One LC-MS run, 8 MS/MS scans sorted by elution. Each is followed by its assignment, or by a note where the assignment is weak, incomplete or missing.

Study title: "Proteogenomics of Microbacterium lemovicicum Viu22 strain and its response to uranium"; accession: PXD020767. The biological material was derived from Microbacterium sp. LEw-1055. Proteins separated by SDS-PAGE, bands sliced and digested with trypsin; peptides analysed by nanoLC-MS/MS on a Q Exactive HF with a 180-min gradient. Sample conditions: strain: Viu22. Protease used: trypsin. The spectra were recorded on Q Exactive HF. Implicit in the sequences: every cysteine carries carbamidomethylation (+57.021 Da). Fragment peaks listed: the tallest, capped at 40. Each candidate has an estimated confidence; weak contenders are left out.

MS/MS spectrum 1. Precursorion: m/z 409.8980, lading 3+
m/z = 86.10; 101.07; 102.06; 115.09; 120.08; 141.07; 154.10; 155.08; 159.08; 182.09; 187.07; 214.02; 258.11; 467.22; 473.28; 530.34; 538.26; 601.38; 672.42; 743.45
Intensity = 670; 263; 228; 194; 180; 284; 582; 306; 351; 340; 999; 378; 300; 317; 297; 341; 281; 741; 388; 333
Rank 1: QAVGEAAANIRK
How sure: 90%
Runners-up: n/a
Error: -0.8 ppm
Identified fragments: 86.10 [Imm-L/I]; 101.07 [a1+]; 102.06 [Imm-E]; 159.08 [int. GE-CO]; 182.09 [b2-H2O+]; 187.07 [int. GE]; 258.11 [int. GEA]; 467.22 [b5-H2O+]; 530.34 [y4+]; 538.26 [b6-H2O+]; 601.38 [y5+]; 672.42 [y6+]; 743.45 [y7+]

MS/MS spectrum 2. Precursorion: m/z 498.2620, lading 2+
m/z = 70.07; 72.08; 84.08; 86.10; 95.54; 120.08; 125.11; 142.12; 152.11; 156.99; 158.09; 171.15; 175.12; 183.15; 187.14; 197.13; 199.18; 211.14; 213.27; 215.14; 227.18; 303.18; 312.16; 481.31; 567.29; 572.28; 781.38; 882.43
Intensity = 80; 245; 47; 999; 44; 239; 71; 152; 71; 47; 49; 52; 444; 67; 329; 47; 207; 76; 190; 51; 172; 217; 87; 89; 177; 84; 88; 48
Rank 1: LTDVTSGFR
How sure: 99%
Runners-up: n/a
Error: +1.1 ppm
Identified fragments: 72.08 [Imm-V]; 86.10 [Imm-L/I]; 120.08 [Imm-F]; 158.09 [y1-NH3+]; 175.12 [y1+]; 187.14 [a2+]; 197.13 [b2-H2O+]; 215.14 [b2+]; 312.16 [b3-H2O+]; 567.29 [y5+]; 781.38 [y7+]; 882.43 [y8+]

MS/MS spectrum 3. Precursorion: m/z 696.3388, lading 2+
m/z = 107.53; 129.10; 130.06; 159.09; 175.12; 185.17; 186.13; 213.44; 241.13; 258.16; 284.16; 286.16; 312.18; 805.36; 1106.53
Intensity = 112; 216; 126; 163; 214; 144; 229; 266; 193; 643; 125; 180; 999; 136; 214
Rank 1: WVTTVSGSFDHR
How sure: 90%
Runners-up: n/a
Error: +0.1 ppm
Identified fragments: 159.09 [Imm-W]; 175.12 [y1+]; 258.16 [a2+]; 286.16 [b2+]; 312.18 [y2+]; 805.36 [y7+]; 1106.53 [y10+]

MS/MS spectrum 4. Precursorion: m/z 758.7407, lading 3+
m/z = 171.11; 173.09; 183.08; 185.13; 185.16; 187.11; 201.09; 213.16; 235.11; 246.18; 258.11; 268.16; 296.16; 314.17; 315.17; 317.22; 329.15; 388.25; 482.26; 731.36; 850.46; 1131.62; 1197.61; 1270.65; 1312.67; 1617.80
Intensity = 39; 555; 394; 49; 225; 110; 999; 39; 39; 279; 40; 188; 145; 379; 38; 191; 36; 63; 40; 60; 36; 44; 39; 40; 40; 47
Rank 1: EAIVSSTAVERPLAGGANYAAVK
How sure: 90%
Runners-up: n/a
Error: -0.6 ppm
Identified fragments: 171.11 [int. AV]; 173.09 [a2+]; 183.08 [b2-H2O+]; 185.13 [int. AI]; 185.16 [int. IV-CO]; 187.11 [int. VS]; 201.09 [b2+]; 213.16 [int. IV]; 235.11 [int. YA]; 246.18 [y2+]; 296.16 [b3-H2O+]; 314.17 [b3+]; 317.22 [y3+]; 388.25 [y4+]; 482.26 [b5-H2O+]; 1131.62 [y12+]

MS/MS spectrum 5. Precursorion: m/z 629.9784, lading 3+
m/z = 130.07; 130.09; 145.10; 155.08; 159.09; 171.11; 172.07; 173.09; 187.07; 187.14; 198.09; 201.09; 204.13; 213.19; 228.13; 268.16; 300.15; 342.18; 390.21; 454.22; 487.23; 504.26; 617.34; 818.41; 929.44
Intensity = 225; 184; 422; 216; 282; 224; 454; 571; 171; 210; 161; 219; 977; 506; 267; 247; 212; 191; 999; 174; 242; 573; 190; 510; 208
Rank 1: ATIGEVGNAEQSNINWGK
How sure: 90%
Runners-up: n/a
Error: +0.6 ppm
Identified fragments: 130.09 [y1-NH3+]; 145.10 [a2+]; 155.08 [b2-H2O+]; 159.09 [Imm-W]; 171.11 [int. IG]; 172.07 [int. GN]; 173.09 [b2+]; 187.07 [int. GE]; 201.09 [int. AE]; 204.13 [y2+]; 228.13 [int. NI]; 268.16 [b3-H2O+]; 300.15 [int. IGE]; 342.18 [int. NIN]; 390.21 [y3+]; 487.23 [y4-NH3+]; 504.26 [y4+]; 617.34 [y5+]; 818.41 [y7+]; 929.44 [y8-NH3+]

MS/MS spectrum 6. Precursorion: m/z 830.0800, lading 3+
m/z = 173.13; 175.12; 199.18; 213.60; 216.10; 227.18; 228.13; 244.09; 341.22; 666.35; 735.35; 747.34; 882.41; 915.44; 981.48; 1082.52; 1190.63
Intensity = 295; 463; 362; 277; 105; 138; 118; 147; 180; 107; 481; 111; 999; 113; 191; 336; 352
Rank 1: QQALDHAVSISGAGATVFGCTLER
How sure: 60%
Runners-up: n/a
Identified fragments: 175.12 [y1+]; 216.10 [int. SGA]; 735.35 [y6+]; 747.34 [b7-NH3+]; 882.41 [y7+]; 981.48 [y8+]; 1082.52 [y9+]

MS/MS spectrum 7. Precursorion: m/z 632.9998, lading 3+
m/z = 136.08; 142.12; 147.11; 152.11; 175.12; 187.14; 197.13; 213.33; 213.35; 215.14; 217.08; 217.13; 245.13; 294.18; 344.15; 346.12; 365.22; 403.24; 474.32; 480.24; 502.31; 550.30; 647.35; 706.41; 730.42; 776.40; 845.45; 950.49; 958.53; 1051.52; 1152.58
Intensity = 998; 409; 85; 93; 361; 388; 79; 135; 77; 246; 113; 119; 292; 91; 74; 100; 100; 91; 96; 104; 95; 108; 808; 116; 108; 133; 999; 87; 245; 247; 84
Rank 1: RFVVIDDLYEPFVER
How sure: 99%
Runners-up: n/a
Error: -0.3 ppm
Identified fragments: 136.08 [Imm-Y]; 175.12 [y1+]; 217.13 [int. PF-CO]; 245.13 [int. PF]; 344.15 [int. IDD]; 403.24 [b3+]; 474.32 [a4+]; 502.31 [b4+]; 550.30 [y4+]; 647.35 [y5+]; 730.42 [b6+]; 776.40 [y6+]; 845.45 [b7+]; 958.53 [b8+]
Further peaks fit a co-eluting peptide: LTTDELLDAFK, 2+, precursor 633.34. Ions: 147.11 [y1+]; 215.14 [b2+]; 294.18 [y2+]; 365.22 [y3+]; 480.24 [y4+]; 706.41 [y6+]; 1152.58 [y10+]

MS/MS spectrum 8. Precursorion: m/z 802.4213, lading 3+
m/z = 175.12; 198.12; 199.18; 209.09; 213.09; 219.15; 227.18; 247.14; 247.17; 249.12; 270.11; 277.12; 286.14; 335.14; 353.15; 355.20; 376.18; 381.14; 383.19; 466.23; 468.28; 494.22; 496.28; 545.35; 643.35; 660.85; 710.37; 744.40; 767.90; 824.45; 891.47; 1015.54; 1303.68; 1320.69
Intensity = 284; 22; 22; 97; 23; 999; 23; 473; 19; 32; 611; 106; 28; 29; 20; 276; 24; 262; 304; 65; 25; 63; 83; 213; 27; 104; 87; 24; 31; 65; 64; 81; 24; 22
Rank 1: VFEPGDIIVDGGNALFTDTIRR
How sure: 90%
Runners-up: n/a
Error: +1.4 ppm
Identified fragments: 175.12 [y1+]; 199.18 [int. II-CO]; 219.15 [a2+]; 227.18 [int. II]; 247.14 [b2+]; 249.12 [int. FT]; 270.11 [int. PGD]; 277.12 [int. FE]; 286.14 [int. GDI]; 376.18 [b3+]; 383.19 [int. PGDI]; 496.28 [int. PGDII]; 545.35 [y4+]; 643.35 [y5-NH3+]; 660.85 [y12++]; 744.40 [y6-NH3+]; 767.90 [y14++]; 824.45 [y15++]; 891.47 [y7-NH3+]; 1015.54 [y19++]; 1303.68 [y12-NH3+]; 1320.69 [y12+]